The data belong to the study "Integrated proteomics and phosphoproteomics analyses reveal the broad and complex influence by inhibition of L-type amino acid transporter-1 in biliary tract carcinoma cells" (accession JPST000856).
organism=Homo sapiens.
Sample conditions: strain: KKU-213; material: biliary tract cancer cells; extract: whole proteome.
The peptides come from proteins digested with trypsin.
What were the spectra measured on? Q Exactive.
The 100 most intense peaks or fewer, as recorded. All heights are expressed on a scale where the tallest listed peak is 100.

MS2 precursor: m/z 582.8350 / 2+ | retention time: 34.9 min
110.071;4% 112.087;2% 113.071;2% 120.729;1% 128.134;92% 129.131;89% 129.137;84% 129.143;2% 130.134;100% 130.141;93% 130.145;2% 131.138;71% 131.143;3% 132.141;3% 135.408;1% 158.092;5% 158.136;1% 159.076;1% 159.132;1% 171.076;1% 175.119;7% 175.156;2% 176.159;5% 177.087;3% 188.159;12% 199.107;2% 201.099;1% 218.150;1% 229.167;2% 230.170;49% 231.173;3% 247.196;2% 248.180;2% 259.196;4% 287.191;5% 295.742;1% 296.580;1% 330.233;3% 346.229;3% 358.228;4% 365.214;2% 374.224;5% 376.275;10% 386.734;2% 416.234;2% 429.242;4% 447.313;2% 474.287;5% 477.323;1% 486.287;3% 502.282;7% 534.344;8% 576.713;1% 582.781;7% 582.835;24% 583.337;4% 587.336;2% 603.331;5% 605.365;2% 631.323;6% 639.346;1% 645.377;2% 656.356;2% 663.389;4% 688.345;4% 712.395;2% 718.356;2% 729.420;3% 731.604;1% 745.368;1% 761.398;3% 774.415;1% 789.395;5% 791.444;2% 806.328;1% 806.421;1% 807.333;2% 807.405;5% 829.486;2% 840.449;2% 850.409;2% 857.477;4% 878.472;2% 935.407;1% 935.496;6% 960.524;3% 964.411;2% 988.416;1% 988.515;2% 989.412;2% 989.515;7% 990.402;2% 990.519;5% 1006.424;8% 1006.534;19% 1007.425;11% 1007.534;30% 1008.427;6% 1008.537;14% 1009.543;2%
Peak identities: tag reporter (128.134); tag reporter (129.131); tag reporter (129.137); tag reporter (129.143); tag reporter (130.134); tag reporter (130.141); tag reporter (130.145); tag reporter (131.138); tag reporter (131.143); tag reporter iso1 (132.141); cleaved tag (230.170); cleaved tag iso1 (231.173); a1 (259.196); b1 (287.191); a2 (346.229); b2 (374.224); y1 (376.275); a3 (474.287); y2 (477.323); b3 (502.282); y3 (534.344); prec^2 (582.835); prec^2 iso1 (583.337); a4 (603.331); b4 (631.323); y4-H2O (645.377); y4 (663.389); b5 (688.345); a6 (761.398); y5-NH3 (774.415); b6 (789.395); y5 (791.444); y6 (878.472)
Peptide candidates:
1. (tmt)-GSQEGTK(tmt) (firm, 99%)
PTMs: a TMT 6/10/11-plex tag on the N-terminus and a TMT 6/10/11-plex tag on K7
Molecular formula: C43[13C]8H87N11[15N]2O17
Calculated mass: 1163.6552 Da
Intensity explained: 74%
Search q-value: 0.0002
Protein match: E3 ubiquitin-protein ligase TRIP12 (TRIP12, Q14669)
Residues: 1662-1668
Precursor neutral mass: 1163.655 Da
Residues whose order the peaks leave open: none